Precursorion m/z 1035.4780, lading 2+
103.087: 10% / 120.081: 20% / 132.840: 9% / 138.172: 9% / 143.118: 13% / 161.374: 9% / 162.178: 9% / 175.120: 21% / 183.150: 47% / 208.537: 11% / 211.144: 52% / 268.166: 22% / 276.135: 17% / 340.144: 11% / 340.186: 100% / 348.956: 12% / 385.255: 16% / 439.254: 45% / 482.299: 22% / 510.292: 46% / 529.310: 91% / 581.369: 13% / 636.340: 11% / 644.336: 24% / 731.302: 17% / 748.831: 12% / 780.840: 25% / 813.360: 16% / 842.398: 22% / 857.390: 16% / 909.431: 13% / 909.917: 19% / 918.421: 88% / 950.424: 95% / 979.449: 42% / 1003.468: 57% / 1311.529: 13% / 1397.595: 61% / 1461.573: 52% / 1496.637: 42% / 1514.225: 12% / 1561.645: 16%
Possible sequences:
- GLPLEVSSEDHM(+15.99)DDGSPIR: very likely
Formula: C85H136N24O34S
Error: +2.1 ppm
Explained intensity: 57%
Cleavages seen: 8 of 18
Taxon: Homo sapiens
Precursor neutral mass: 2068.941 Da
Residues whose order the peaks leave open: G1-L2, L4-E5, S7-D13, G15-S16, P17-I18
Ion assignments:
103.087: 10% = unassigned / 120.081: 20% = unassigned / 132.840: 9% = unassigned / 138.172: 9% = unassigned / 143.118: 13% = a2 / 161.374: 9% = unassigned / 162.178: 9% = unassigned / 175.120: 21% = y1 / 183.150: 47% = unassigned / 208.537: 11% = unassigned / 211.144: 52% = unassigned / 268.166: 22% = b3 / 276.135: 17% = unassigned / 340.144: 11% = unassigned / 340.186: 100% = internal-PLE / 348.956: 12% = unassigned / 385.255: 16% = y3 / 439.254: 45% = internal-PLEV / 482.299: 22% = a5 / 510.292: 46% = b5 / 529.310: 91% = y5 / 581.369: 13% = unassigned / 636.340: 11% = unassigned / 644.336: 24% = y6 / 731.302: 17% = y13^2+ / 748.831: 12% = y14-CH4SO^2+ / 780.840: 25% = y14^2+ / 813.360: 16% = unassigned / 842.398: 22% = y8-CH4SO / 857.390: 16% = unassigned / 909.431: 13% = unassigned / 909.917: 19% = unassigned / 918.421: 88% = y17-CH4SO^2+ / 950.424: 95% = y17^2+ / 979.449: 42% = unassigned / 1003.468: 57% = unassigned / 1311.529: 13% = unassigned / 1397.595: 61% = y13-CH4SO / 1461.573: 52% = unassigned / 1496.637: 42% = unassigned / 1514.225: 12% = unassigned / 1561.645: 16% = unassigned

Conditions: Organism: Homo sapiens. The sample: run type: fraction series; material: kidney cortex biopsy, pooled; fraction: gel slice 06. Proteins were proteolysed with trypsin. Instrument for these spectra: Q Exactive HF.